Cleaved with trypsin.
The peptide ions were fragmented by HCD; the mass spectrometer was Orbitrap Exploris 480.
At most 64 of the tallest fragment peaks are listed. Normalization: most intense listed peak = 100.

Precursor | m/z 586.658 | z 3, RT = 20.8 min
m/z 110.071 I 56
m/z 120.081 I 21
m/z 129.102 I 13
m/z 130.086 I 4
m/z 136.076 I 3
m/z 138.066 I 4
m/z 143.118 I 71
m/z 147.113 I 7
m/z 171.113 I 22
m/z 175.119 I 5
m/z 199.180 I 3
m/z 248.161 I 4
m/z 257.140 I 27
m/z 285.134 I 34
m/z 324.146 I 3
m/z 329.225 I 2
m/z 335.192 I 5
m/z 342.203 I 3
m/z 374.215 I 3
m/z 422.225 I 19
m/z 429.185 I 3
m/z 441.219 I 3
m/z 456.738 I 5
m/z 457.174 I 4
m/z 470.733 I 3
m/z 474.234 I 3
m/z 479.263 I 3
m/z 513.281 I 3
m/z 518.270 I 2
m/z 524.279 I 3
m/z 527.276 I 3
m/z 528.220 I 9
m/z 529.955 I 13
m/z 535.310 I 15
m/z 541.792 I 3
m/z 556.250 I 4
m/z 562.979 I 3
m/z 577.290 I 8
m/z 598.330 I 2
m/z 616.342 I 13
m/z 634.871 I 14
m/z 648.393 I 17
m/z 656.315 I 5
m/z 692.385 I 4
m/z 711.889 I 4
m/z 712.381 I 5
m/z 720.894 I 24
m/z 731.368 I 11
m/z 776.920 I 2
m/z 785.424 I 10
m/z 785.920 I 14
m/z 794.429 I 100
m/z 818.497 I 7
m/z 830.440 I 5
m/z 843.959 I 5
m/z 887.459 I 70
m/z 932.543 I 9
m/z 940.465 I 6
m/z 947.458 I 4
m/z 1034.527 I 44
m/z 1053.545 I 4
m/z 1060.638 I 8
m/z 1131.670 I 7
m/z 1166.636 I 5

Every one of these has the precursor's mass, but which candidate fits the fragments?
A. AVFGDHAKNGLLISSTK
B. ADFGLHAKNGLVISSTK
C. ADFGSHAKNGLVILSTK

A

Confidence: 99%
Assignments: imm. H = 110.071, imm. F = 120.081, y1-H2O = 129.102, y1-NH3 = 130.086, a2 = 143.118, y1 = 147.113, b2 = 171.113, y2 = 248.161, y3 = 335.192, y4 = 422.225, b9++ = 470.733, y15+++ = 529.955, y5 = 535.310, y16+++ = 562.979, y12++ = 634.871, y6 = 648.393, y13++ = 692.385, y14-H2O++ = 711.889, y14++ = 720.894, y15-H2O++ = 785.424, y15-NH3++ = 785.920, y15++ = 794.429, y8 = 818.497, y16++ = 843.959, y9 = 932.543, b9 = 940.465, y10 = 1060.638, y11 = 1131.670
Likely co-fragmented peptide: HFGVDLEQAR, charge 2, m/z 586.30; its peaks: y1 = 175.119, b2 = 285.134, y3 = 374.215, b5 = 556.250, y5 = 616.342, y6 = 731.368, y7 = 830.440, y8 = 887.459, y9 = 1034.527